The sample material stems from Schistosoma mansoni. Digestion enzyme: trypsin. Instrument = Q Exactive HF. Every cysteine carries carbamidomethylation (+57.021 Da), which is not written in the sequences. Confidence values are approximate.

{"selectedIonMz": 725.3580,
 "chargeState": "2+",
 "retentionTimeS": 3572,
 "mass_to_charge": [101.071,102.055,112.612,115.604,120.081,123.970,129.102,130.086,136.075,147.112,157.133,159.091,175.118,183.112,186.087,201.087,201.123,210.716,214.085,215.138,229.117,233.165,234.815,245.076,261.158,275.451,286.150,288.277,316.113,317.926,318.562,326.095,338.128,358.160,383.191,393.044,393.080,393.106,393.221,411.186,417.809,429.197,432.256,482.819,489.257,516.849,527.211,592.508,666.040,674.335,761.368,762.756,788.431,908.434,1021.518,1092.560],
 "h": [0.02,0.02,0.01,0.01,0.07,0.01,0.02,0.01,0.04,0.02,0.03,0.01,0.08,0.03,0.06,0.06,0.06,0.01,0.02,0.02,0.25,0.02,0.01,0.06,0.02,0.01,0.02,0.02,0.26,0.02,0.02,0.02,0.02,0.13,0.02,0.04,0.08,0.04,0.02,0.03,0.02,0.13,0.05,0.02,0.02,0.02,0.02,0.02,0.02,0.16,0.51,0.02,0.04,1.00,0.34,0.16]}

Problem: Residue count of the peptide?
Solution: 12 amino acid residues.

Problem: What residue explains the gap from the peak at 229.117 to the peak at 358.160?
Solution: Peak-to-peak difference 129.043; matches glutamate (E), residue mass 129.043.

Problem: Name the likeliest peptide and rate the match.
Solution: LDEAIFSGQWQR
How sure: 99%
Alternative assignments: nothing close

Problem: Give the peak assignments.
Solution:
* 101.071 = imm Q
* 102.055 = imm E
* 120.081 = imm F
* 159.091 = imm W
* 175.118 = y_1
* 186.087 = internal GQ
* 201.087 = internal EA
* 201.123 = a_2
* 229.117 = b_2
* 233.165 = internal IF-CO
* 245.076 = internal DE
* 261.158 = internal IF
* 286.150 = y_2-NH3
* 316.113 = internal DEA
* 358.160 = b_3
* 411.186 = b_4-H2O
* 429.197 = b_4
* 489.257 = y_3
* 674.335 = y_5
* 761.368 = y_6
* 908.434 = y_7
* 1021.518 = y_8
* 1092.560 = y_9

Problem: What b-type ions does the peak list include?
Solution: b2, b3 and b4.

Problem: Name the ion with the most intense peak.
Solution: Peak m/z 908.434 -> y_7: the last 7 residues (FSGQWQR), charge 1+.

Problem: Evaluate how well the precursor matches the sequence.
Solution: The error is -2.3 ppm relative to the theoretical m/z of 725.3597.